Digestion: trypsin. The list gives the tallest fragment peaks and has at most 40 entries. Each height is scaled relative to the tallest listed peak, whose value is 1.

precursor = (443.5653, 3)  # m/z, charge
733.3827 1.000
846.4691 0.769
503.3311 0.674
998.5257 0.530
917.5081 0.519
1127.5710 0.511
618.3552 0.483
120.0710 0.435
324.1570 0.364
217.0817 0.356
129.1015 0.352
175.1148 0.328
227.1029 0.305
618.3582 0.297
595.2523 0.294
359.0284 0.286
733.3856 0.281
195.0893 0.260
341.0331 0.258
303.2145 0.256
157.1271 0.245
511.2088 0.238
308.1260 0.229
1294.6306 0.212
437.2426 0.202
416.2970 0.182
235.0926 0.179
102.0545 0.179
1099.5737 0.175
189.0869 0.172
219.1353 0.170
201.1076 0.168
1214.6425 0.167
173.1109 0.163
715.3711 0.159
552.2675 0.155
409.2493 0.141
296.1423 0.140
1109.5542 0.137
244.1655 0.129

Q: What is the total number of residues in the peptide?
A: It contains 12 residues.

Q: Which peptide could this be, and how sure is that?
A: NPEAALDDSLKR
Posterior probability: 99%
Other candidates: n/a

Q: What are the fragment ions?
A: 102.05: immonium E, 303.21: y2, 416.30: y3, 503.33: y4, 618.36: y5, 715.37: y6-18, 733.38: y6, 846.47: y7, 917.51: y8, 1099.57: y10-18, 1214.64: y11

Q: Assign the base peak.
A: At m/z 733.3827: y6, corresponding to the last 6 residues (DDSLKR), charge 1+.

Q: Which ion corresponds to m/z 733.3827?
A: Peak m/z 733.3827 -> y6: the last 6 residues (DDSLKR), charge 1+.

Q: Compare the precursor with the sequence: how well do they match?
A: The mass error is +0.7 ppm, as the calculated m/z is 443.5650.

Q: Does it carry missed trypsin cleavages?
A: Cleavage was missed after K11, for a total of 1.